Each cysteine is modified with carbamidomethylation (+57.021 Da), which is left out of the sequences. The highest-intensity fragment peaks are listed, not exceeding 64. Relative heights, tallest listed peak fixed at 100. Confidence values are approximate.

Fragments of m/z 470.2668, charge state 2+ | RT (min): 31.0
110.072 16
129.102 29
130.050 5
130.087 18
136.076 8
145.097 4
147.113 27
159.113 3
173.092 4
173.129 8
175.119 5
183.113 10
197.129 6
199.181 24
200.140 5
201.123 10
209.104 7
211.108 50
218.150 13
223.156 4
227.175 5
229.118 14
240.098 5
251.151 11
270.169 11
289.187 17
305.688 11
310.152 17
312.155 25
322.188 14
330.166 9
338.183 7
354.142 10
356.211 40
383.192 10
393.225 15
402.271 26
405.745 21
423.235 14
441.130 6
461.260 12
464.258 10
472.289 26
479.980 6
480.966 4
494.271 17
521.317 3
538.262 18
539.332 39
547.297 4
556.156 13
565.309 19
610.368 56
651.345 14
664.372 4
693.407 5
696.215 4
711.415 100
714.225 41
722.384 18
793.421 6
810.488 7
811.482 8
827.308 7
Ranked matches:
  [Acetyl]-SVTAHLAAK (very strong)
Modified residues: acetylation on the N-terminus
Elemental formula: C41H70N12O13
Precursor mass error: +0.5 ppm
Matched intensity: 73%
Taxon: Homo sapiens
Neutral mass: 938.519 Da
Stretches of unproven order: none
Peak labels:
mz,ion
147.11,y1
218.15,y2
289.19,y3
402.27,y4
539.33,y5
270.17,y5++
610.37,y6
305.69,y6++
711.42,y7
356.21,y7++
810.49,y8
405.75,y8++
130.05,b1
229.12,b2
330.17,b3
538.26,b5
651.35,b6
722.38,b7
793.42,b8
129.10,y1-H2O
130.09,y1-NH3
200.14,y2-H2O
693.41,y7-H2O
211.11,b2-H2O
312.16,b3-H2O
383.19,b4-H2O
201.12,a2
461.26,prec-H2O++
145.10,int TA-CO
173.09,int TA
209.10,int AH
223.16,int HL-CO
251.15,int HL
310.15,int TAH
322.19,int AHL
393.23,int AHLA
423.24,int TAHL
110.07,imm. H

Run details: Sample from Homo sapiens. The protease here was trypsin. Fragmentation | HCD.